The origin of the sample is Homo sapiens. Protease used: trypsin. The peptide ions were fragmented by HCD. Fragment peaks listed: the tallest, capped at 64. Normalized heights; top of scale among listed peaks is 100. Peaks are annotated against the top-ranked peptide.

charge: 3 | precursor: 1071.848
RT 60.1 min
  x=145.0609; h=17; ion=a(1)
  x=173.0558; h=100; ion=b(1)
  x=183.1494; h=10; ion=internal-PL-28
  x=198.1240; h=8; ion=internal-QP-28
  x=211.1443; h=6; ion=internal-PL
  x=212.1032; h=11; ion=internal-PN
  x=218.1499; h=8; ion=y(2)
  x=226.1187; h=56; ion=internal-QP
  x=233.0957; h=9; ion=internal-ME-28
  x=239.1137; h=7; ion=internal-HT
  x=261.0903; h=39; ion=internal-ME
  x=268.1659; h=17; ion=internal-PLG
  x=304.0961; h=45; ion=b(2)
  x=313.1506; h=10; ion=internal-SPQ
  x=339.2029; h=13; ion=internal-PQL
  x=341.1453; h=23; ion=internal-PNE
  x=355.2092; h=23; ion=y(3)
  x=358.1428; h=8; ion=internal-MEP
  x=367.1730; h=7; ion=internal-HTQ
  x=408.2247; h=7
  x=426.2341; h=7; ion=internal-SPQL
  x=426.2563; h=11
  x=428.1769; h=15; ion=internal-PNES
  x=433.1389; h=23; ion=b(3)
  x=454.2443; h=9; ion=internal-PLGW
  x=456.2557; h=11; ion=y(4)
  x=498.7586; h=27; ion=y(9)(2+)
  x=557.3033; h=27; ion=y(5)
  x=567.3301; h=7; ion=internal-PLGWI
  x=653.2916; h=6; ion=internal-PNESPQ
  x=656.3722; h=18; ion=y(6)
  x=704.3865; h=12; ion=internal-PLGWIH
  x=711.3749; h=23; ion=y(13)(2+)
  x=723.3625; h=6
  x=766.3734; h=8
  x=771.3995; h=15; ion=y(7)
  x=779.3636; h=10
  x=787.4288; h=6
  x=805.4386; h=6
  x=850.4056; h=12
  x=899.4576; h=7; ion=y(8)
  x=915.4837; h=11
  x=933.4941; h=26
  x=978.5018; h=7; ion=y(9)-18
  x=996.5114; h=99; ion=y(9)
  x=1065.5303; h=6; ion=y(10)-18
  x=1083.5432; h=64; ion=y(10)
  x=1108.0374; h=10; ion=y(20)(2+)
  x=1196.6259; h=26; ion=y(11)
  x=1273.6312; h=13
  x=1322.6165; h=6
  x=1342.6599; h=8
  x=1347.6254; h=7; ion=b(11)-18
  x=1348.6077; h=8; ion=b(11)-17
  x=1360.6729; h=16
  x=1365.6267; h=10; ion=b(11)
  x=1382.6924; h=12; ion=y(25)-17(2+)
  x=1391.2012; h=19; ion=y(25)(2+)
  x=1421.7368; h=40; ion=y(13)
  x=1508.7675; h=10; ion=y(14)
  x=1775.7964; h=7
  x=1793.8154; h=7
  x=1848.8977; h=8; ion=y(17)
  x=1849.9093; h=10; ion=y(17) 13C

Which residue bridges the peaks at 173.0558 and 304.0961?
Measured gap 131.0403 versus residue mass 131.0405: a match to methionine (M).

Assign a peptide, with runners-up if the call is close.
  (+43.01)-EMEPLGWIHTQPNESPQLSPQDVTTHAK - 99%

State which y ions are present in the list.
y2, y3, y4, y5, y6, y7, y8, y9, y10, y11, y13, y14, y17, y20 and y25.

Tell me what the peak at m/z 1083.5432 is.
Peak at m/z 1083.5432, assigned y(10): the last 10 residues (SPQDVTTHAK), charge 1+.

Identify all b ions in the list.
b1, b2, b3 and b11.

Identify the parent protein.
Pre-mRNA-processing-splicing factor 8 (PRPF8, Q6P2Q9), residues 2171 to 2198.